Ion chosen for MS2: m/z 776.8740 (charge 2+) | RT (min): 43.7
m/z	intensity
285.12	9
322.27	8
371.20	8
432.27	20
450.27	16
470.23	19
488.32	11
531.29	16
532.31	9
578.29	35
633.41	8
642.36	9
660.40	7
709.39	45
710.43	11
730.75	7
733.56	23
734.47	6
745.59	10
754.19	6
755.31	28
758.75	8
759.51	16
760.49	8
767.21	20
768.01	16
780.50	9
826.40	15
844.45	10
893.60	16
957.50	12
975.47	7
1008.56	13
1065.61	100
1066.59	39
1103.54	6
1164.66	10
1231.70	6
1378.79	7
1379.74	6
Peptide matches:
1) TGETVGDIAMQQFR (high, 99%)
Mods: none; Molecular formula: C65H105N19O23S; Monoisotopic mass: 1551.7351 Da; Precursor mass error: -1.1 ppm; Intensity explained: 71%; Backbone bonds with an ion: 11 of 13; Taxon: Trypanosoma brucei; Observed mass: 1551.733 Da
Fragment ions: 322.27: y2, 371.20: b4-H2O, 432.27: y3-H2O, 450.27: y3, 470.23: b5-H2O, 488.32: b5, 578.29: y4, 633.41: y11^2, 642.36: b7-H2O, 660.40: b7, 709.39: y5, 710.43: y5 13C, 780.50: y6, 826.40: b9-H2O, 844.45: b9, 893.60: y7, 957.50: b10-H2O, 975.47: b10, 1008.56: y8, 1065.61: y9, 1066.59: y9 13C, 1103.54: b11, 1164.66: y10, 1231.70: b12, 1378.79: b13, 1379.74: b13 13C

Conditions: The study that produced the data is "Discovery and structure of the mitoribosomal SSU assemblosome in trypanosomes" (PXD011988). Organism of origin: Trypanosoma brucei brucei TREU927. Experimental condition: strain: TREU927; material: affinity-purified mitoribosomal small subunit assembly intermediate. Cleavage enzyme: trypsin. The peptides were measured on LTQ Orbitrap Elite. Expect fragment mass errors of up to 0.5 m/z.